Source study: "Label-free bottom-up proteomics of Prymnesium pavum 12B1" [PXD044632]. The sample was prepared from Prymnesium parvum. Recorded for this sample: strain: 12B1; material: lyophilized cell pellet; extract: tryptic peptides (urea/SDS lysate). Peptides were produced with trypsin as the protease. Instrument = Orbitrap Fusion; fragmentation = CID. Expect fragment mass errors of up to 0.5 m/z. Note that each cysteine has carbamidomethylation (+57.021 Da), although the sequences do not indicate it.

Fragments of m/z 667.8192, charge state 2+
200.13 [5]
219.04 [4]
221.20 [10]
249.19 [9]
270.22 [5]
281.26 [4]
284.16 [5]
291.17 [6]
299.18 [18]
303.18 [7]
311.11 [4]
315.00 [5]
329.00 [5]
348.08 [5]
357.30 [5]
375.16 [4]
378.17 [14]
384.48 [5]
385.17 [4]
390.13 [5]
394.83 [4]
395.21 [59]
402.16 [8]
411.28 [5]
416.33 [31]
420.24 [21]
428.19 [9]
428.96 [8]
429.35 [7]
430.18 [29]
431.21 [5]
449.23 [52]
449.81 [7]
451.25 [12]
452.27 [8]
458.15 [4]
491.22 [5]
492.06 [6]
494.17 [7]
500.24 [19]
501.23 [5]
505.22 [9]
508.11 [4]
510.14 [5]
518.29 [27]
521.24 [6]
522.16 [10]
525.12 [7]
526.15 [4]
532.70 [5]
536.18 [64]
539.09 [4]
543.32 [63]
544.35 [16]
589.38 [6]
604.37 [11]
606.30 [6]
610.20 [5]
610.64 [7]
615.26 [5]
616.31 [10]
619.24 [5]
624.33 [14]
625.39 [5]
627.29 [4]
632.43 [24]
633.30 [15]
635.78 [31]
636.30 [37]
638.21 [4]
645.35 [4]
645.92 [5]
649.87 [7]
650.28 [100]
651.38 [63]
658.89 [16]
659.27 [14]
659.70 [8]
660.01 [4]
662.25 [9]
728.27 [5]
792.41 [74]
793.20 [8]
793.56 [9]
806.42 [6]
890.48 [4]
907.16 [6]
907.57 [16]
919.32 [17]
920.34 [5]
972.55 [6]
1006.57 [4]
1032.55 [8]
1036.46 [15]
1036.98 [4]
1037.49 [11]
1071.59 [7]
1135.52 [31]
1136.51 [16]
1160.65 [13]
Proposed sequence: AKVEDM(ox)NDIQR (99%)
PTMs: oxidation on M6 | Mass error: -4.3 ppm | Cleavages seen: 9 of 10 | Residues the ladder does not order: N7-D8
Peak annotations: 200.13 -> b2, 281.26 -> b3-H2O, 299.18 -> b3, 303.18 -> y2, 411.28 -> b4-NH3, 416.33 -> y3, 428.19 -> b4, 543.32 -> b5, 544.35 -> b5 13C, 627.29 -> y5-H2O, 632.43 -> y10++, 645.35 -> y5, 658.89 -> p-H2O++, 792.41 -> y6, 890.48 -> y7-NH3, 907.57 -> y7, 919.32 -> b8, 920.34 -> b8 13C, 1032.55 -> b9, 1036.46 -> y8, 1135.52 -> y9, 1136.51 -> y9 13C, 1160.65 -> b10